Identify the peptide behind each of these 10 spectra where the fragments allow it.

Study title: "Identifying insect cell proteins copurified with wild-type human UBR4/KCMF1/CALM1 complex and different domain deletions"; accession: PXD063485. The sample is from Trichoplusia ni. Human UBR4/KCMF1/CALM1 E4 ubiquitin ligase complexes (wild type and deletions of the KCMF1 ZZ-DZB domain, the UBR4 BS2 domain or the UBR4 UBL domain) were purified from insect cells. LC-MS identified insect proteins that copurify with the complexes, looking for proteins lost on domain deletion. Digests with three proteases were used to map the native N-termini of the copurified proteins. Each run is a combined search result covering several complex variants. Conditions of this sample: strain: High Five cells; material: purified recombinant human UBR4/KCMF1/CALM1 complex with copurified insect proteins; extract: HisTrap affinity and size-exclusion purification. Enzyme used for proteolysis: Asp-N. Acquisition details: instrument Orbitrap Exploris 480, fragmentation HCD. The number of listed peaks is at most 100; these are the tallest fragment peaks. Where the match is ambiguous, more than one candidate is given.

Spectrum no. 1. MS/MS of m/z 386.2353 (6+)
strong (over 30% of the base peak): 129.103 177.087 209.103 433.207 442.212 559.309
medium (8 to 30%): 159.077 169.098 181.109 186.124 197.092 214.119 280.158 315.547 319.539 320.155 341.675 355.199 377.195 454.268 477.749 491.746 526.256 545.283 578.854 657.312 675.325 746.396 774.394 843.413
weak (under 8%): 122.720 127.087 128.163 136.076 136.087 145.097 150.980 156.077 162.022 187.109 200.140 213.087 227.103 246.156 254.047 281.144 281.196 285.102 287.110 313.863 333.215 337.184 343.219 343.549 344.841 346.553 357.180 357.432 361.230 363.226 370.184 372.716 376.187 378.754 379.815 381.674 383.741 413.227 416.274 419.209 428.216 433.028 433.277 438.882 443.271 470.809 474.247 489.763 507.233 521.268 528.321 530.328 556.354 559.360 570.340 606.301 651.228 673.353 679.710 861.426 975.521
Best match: DAKKRKSAVATPDLKGAKKAKT
Estimated probability: 0.60
Peak labels: a2 159.077, y9+++ 315.547, y7-H2O++ 343.219, y8++ 416.274, b8++ 443.271, b10++ 528.321, y10++ 530.328, b11-NH3++ 570.340, b11++ 578.854

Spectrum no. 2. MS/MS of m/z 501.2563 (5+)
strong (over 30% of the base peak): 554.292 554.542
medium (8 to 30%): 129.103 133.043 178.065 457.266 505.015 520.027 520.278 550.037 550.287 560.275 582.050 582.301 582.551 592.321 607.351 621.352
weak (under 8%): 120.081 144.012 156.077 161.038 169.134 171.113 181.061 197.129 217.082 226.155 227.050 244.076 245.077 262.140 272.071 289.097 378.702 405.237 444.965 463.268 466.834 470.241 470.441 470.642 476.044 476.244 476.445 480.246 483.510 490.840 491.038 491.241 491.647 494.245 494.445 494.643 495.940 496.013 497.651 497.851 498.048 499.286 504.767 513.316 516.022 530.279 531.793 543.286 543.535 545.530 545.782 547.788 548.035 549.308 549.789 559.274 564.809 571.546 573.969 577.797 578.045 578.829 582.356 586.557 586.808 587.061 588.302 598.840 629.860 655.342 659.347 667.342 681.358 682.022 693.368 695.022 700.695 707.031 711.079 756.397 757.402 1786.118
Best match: unidentified

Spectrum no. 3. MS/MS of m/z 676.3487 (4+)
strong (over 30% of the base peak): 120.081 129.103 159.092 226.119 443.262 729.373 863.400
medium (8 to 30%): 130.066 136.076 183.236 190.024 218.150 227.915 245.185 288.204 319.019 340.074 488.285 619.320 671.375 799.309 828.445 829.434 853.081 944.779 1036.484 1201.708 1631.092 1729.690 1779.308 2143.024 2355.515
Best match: DRLC(cam)LAVAEELDKAFGGWVEPQKA
Estimated probability: 0.60
Peak labels: immonium F 120.081, immonium W 159.092, y2 218.150, y4 443.262, y6 671.375, b6 729.373, b7 828.445

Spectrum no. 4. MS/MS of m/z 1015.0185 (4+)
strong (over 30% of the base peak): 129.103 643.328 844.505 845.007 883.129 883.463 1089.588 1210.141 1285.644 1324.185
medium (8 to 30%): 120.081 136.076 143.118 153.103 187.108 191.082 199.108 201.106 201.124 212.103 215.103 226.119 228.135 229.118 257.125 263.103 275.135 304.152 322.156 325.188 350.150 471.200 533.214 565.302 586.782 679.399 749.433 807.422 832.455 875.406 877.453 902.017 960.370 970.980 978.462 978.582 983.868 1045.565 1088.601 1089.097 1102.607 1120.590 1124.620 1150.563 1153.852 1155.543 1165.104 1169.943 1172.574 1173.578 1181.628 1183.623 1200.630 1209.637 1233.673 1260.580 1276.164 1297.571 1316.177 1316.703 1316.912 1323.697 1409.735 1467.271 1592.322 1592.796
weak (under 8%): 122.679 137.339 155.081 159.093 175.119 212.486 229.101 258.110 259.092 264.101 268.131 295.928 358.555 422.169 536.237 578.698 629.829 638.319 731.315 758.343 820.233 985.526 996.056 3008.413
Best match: no peptide assigned

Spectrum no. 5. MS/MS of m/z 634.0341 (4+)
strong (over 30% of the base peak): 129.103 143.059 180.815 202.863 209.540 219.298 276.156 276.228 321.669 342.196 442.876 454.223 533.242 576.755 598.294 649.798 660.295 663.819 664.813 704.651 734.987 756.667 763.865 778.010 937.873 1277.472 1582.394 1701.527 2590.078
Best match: no reliable match

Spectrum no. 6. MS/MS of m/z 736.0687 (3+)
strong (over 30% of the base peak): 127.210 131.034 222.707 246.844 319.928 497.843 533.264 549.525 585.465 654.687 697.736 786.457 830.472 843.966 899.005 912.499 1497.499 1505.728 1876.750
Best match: not identified

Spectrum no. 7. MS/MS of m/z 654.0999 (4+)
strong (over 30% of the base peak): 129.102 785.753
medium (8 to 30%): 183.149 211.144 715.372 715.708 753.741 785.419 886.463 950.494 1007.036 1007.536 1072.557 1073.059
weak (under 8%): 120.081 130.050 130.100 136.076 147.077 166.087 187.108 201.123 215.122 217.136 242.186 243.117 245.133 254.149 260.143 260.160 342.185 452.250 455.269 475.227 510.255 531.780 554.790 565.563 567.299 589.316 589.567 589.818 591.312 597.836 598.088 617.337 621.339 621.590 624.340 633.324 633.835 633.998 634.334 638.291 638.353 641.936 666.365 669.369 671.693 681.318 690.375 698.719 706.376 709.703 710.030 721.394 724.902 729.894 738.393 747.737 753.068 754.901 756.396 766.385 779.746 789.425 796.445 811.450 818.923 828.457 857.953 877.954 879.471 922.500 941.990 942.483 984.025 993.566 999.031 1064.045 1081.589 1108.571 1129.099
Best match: MKPLMLQGHERAITQIKYNREG
Estimated probability: 0.99
Modified residues: none
Chemical formula: C113H189N35O32S2
Precursor error: +1.0 ppm
From protein: Eukaryotic translation initiation factor 3 subunit I (LOC113494477, A0A7E5VK21)
Order taken from the database: R11-I13, N19-G22
Peak labels: immonium Y 136.076, b2-NH3 243.117, b2 260.143, internal PLM 342.185, internal PLML 455.269, y4 475.227, y9++ 554.790, y20++++ 589.316, y15+++ 591.312, y21++++ 621.339, y21++++ isotope 621.590, y16+++ 633.998, y16+++ isotope 634.334, y5 638.291, y17+++ 671.693, y18+++ 715.372, y18+++ isotope 715.708, y12++ 724.902, y19+++ 753.068, y6 766.385, y20+++ 785.419, y20+++ isotope 785.753, y13++ 789.425, y14++ 857.953, y15-NH3++ 877.954, y7 879.471, y15++ 886.463, y16++ 950.494, y17++ 1007.036, y8 1007.536, y18-NH3++ 1064.045, y18++ 1072.557, y18++ isotope 1073.059, y9 1108.571, y19++ 1129.099

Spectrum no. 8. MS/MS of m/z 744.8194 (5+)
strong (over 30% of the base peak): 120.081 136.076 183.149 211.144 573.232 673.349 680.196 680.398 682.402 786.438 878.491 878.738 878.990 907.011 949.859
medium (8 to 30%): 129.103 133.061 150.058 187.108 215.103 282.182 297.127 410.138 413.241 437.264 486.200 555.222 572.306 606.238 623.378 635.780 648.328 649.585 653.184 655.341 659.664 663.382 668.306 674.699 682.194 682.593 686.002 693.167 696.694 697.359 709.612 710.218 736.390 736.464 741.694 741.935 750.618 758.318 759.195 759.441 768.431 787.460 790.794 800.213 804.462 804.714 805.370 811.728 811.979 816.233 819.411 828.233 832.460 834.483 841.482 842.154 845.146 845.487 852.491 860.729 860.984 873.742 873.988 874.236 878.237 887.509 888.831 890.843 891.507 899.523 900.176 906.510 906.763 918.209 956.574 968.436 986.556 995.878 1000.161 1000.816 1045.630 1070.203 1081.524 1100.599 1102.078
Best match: PLAIDLLHPSPASEKRKHKLKRLVPHPNSYFM
Estimated probability: 0.90
Modified residues: none
Chemical formula: C171H275N49O42S
Precursor error: -0.1 ppm
From protein: 40S ribosomal protein S27 (LOC113499356, A0A7E5W4Q2)
Order taken from the database: P1-L2, I4-L6, P9-A12, S13-H26, P27-Y30
Peak labels: immonium F 120.081, immonium Y 136.076, y1 150.058, a2 183.149, b2 211.144, b3 282.182, y2 297.127, internal LAID 413.241, b8++ 437.264, b6 623.378, b7 736.464, y6 758.318, y20+++ 832.460, y24+++ 949.859

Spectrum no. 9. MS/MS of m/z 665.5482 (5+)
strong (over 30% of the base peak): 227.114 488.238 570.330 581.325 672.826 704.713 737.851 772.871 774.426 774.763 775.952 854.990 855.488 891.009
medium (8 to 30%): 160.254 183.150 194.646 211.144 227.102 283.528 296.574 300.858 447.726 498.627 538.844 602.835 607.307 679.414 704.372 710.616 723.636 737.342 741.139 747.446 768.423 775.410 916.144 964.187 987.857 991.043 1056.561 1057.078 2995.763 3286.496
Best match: DRGIKGDC(cam)TPLMEAASAGHVDIVRLLIAHHA
Estimated probability: 0.90
Modified residues: carbamidomethylation on C8
Chemical formula: C142H235N45O43S2
Precursor error: +0.6 ppm
From protein: Ankyrin repeat domain-containing protein 17 isoform X1 (LOC113496677, A0A7E5VUF2)
Order taken from the database: D1-K5, G6-T9, P10-L11, S16-A17, H19-H29, H30-A31
Peak labels: y2 227.114, y13+++ 498.627, b5 570.330, b11++ 607.307, b12++ 672.826, y20+++ 704.372, b13++ 737.342, y13++ 747.446, b14++ 772.871, y22+++ 774.426, y22+++ isotope 774.763, y14++ 775.952, y16++ 854.990, y16++ isotope 855.488

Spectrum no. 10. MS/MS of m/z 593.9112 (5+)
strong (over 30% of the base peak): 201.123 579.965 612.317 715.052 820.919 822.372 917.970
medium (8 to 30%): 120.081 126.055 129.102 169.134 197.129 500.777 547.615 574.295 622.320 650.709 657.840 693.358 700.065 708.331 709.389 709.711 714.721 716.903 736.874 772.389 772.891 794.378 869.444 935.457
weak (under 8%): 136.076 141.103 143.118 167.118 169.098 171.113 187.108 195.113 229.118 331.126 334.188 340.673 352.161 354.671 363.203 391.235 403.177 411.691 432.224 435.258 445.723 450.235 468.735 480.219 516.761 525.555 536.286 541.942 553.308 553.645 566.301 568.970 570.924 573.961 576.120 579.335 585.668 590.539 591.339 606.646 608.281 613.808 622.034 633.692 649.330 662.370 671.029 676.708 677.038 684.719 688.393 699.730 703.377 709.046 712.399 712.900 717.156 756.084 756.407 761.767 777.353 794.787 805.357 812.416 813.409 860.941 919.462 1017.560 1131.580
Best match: DVHQDLNIPVPPPASAANEPNAKRQRM
Estimated probability: 0.90
Modified residues: none
Chemical formula: C126H205N41O40S
Precursor error: +7.0 ppm
From protein: Proteasome activator complex subunit 3 isoform X1 (LOC113498463, A0A7E5W0X8)
Order taken from the database: D1-H3, D5-L6, N18-E19, P20-M27
Peak labels: internal PA-CO 141.103, internal PP-CO 167.118, internal PA 169.098, internal PV-CO 169.134, a2 187.108, internal PP 195.113, internal PV 197.129, internal DL-CO 201.123, internal DL 229.118, y8+++ 334.188, b3 352.161, b6++ 354.671, internal PPPA 363.203, internal PVPP 391.235, b7-NH3++ 403.177, b7++ 411.691, internal PPPAS 450.235, b4 480.219, y8++ 500.777, b9++ 516.761, y15+++ 547.615, y16+++ 579.965, y17+++ 612.317, y10-NH3++ 613.808, y10++ 622.320, y11-NH3++ 649.330, y11++ 657.840, y12++ 693.358, b6 708.331, y13++ 736.874, y14++ 772.389, y14++ isotope 772.891, a7 794.378, y15++ 820.919, b7 822.372, y16++ 869.444, y17++ 917.970, b8 935.457, b10 1131.580